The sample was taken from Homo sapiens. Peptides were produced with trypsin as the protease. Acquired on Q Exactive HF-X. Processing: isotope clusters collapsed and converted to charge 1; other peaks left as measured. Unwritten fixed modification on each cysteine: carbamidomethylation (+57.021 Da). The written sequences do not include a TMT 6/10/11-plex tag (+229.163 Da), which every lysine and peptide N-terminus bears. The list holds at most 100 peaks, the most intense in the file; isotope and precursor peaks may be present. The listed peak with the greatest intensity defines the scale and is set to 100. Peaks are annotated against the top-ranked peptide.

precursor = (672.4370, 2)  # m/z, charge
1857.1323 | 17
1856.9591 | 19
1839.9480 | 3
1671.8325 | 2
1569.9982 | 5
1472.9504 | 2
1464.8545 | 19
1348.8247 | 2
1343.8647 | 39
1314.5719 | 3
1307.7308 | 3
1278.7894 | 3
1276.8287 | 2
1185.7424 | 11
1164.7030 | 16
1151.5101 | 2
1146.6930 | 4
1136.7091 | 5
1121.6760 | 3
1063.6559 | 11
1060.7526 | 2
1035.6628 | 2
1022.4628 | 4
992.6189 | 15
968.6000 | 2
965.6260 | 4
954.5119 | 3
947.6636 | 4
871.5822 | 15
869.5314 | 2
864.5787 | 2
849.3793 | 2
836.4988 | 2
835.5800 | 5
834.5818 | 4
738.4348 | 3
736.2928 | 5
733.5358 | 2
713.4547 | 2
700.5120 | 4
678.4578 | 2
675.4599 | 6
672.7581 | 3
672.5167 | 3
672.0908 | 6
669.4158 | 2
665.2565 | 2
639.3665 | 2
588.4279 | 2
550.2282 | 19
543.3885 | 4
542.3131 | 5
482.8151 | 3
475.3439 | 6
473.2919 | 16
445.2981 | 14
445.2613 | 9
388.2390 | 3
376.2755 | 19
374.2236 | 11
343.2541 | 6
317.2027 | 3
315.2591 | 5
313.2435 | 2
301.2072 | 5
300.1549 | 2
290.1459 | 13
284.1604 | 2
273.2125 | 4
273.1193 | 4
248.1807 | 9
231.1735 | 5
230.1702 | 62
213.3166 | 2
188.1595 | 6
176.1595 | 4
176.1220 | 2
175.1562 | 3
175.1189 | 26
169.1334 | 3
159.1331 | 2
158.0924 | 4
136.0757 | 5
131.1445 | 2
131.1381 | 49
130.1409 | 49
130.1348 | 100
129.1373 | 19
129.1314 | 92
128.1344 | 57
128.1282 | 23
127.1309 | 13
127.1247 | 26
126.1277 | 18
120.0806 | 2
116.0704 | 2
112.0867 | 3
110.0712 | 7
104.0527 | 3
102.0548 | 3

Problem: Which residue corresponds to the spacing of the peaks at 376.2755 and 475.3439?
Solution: It works out to 99.0684, which fits valine (V) (residue mass 99.0684).

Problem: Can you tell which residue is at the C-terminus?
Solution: Lysine, symbol K.

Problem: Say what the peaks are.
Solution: 376.28 y1 +K; 475.34 y2 +V; 588.43 y3 +L; 675.46 y4 +S; 871.58 y6 +PV; 317.20 b1 +S; 374.22 b2 +G; 473.29 b3 +V; 669.42 b5 +PV; 869.53 b7 +SL; 968.60 b8 +V; 738.43 b6-H2O; 445.30 a3; 1343.86 precursor; 230.17 cleaved tag; 126.13 reporter ion; 127.12 reporter ion; 127.13 reporter ion; 128.13 reporter ion; 128.13 reporter ion; 129.13 reporter ion; 129.14 reporter ion; 130.13 reporter ion; 130.14 reporter ion; 131.14 reporter ion; 131.14 reporter ion; 231.17 cleaved tag M+1

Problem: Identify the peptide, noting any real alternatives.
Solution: SGVPVSLVK (almost certain)

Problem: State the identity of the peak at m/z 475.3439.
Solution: For m/z 475.3439, the assignment is y2: the last 2 residues (VK), charge 1+.

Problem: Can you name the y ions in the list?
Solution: y1, y2, y3, y4 and y6.